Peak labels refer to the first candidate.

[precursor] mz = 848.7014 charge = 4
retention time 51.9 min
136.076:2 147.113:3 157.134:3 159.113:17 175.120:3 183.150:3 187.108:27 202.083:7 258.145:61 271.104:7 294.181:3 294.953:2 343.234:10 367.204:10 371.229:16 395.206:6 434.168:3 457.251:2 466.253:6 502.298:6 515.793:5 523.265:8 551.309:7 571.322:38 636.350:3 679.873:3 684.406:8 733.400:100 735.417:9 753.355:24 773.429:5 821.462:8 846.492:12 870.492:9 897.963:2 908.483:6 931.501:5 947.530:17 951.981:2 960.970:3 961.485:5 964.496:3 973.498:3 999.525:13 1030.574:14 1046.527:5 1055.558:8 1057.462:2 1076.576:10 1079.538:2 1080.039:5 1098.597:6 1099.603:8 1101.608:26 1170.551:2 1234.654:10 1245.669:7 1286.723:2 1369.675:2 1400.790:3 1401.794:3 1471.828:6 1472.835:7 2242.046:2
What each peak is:
y6: 733.400
b3: 258.145
b2: 187.108
y8: 947.530
a2: 159.113
b4: 371.229
b10: 1030.574
y7: 846.492
y9: 1076.576
a4: 343.234
y6²⁺: 367.204
y11: 1234.654
y4: 523.265
b15 isotope: 1472.835
internal-NS: 202.083
y3: 395.206
b15: 1471.828
b10²⁺: 515.793
y1: 175.120
b14 isotope: 1401.794
y5: 636.350
y18²⁺: 960.970
b14: 1400.790
Imm-Y: 136.076
y18-H2O²⁺: 951.981
Ranked matches: {"SVAIPPLTHNLSAVAPSINSGMGTETIPIQGYR": 0.90}
Mods: none
Elemental formula: C149H243N41O47S
Calculated mass: 3390.7606 Da
Precursor error: +4.7 ppm
Explained intensity: 58%
Species: Homo sapiens
Measured neutral mass: 3390.776 Da
Residues whose order the peaks leave open: S1-V2, P5-N10, L11-V14, P16-M22, G23-T24, G31-Y32

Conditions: The sample comes from Homo sapiens. The fragments were produced by HCD.